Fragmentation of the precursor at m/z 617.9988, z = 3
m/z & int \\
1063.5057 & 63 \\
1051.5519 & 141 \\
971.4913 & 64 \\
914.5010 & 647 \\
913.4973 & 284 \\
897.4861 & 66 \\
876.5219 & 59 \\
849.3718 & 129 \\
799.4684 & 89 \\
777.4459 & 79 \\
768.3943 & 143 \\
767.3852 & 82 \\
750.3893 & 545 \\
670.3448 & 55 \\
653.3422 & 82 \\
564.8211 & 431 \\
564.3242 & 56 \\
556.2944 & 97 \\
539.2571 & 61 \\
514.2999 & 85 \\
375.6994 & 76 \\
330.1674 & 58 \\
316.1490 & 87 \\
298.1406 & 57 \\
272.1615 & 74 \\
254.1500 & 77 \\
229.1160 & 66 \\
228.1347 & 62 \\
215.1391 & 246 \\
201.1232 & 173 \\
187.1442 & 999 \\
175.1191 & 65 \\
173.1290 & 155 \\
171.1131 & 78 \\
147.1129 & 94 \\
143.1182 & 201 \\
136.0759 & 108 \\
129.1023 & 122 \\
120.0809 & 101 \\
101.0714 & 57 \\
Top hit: ISDLSATISTLPPHQGSK (confidence 90%)
Modifications: none
Elemental formula: C80H134N22O28
Intensity explained: 31%
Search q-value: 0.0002
Taxon: Vibrio cholerae
Residues the ladder does not order: I1-S2, L4-I8, S9-L11, P13-S17
Identified fragments:
101.0714 Q immonium
129.1023 y1-H2O
147.1129 y1
173.1290 a2
201.1232 b2
254.1500 LSA-H2O internal
272.1615 LSA internal
298.1406 b3-H2O
316.1490 b3
375.6994 y7++
539.2571 y5-NH3
653.3422 y6
670.3448 b7-H2O
750.3893 y7
971.4913 b10-H2O
1051.5519 y10

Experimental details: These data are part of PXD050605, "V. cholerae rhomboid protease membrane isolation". Material from Vibrio cholerae O1 biovar El Tor str. N16961 was analysed. Sample details: strain: N16961; material: membrane fraction; fraction: gel band 10. The peptides come from proteins digested with trypsin. What were the spectra measured on? Orbitrap Fusion Lumos.